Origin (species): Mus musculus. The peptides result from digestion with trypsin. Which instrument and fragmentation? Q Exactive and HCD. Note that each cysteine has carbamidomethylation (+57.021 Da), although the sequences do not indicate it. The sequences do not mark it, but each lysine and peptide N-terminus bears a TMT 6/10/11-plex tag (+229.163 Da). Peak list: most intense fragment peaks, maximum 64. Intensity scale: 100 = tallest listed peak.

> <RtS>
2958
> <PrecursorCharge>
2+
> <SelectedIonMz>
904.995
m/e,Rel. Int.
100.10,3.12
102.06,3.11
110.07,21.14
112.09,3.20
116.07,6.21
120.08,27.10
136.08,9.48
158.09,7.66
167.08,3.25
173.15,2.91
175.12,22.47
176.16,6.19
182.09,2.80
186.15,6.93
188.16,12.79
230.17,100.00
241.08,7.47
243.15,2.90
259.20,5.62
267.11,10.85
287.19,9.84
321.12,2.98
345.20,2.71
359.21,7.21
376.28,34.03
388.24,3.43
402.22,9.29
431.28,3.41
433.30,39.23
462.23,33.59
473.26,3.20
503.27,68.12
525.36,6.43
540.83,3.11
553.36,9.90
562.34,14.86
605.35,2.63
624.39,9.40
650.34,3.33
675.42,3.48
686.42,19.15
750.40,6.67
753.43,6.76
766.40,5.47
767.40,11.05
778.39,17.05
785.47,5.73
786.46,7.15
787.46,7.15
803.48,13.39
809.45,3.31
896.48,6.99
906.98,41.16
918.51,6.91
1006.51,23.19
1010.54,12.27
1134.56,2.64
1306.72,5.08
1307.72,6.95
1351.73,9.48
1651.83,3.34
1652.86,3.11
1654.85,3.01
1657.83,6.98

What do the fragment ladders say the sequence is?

The precursor at m/z 904.995, charge 2+, has a neutral mass of 1807.975 Da.

y series read C-terminus first; origin at water plus a proton (19.018):
y1 376.28: +357.26 = K(+229.16)
y2 433.30: +57.02 = G
y3 562.34: +129.04 = E
y4 675.42: +113.08 = L/I
y5 803.48: +128.06 = Q
y6 918.51: +115.03 = tentatively D
y ion 1306.72: +388.21 = a gap, left open
Gap from the last y ion to MH+: 502.26 = a gap (could be C(+57.02) + L/I, or S + W, after taking off the terminal +229.16, in either order)

b series, read from the N-terminus, beginning at a proton (1.007):
b1 287.19: +286.18 = G with the terminal +229.16
b2 388.24: +101.05 = T
b3 503.27: +115.03 = D
b4 650.34: +147.07 = F
b5 778.39: +128.05 = Q
b7 1006.51: +228.12 = a gap (could be D + L/I, or E + V, in either order)
b8 1134.56: +128.05 = Q

From b 778.39, y 918.51 and the neutral mass: 113.09 = L/I

Partial sequence: GTDFQL{115.03}QLEGK. Read L as L or I.

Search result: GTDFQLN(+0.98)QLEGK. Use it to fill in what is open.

Gap 115.03 -> N(+0.98) (115.027)
Its calculated mass is 1807.972 Da, and the precursor gives 1807.975.

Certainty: near certain
Fragment matches:
m/z 376.28: y1
m/z 433.30: y2
m/z 562.34: y3
m/z 675.42: y4
m/z 803.48: y5
m/z 918.51: y6
m/z 1306.72: y9
m/z 287.19: b1
m/z 388.24: b2
m/z 503.27: b3
m/z 650.34: b4
m/z 778.39: b5
m/z 1006.51: b7
m/z 1134.56: b8
m/z 785.47: y5-H2O
m/z 786.46: y5-NH3
m/z 259.20: a1
m/z 750.40: a5
m/z 896.48: p-NH3++
m/z 102.06: immonium E
m/z 120.08: immonium F
m/z 230.17: intact tag
m/z 787.46: y5-NH3 isotope
m/z 1307.72: y9 isotope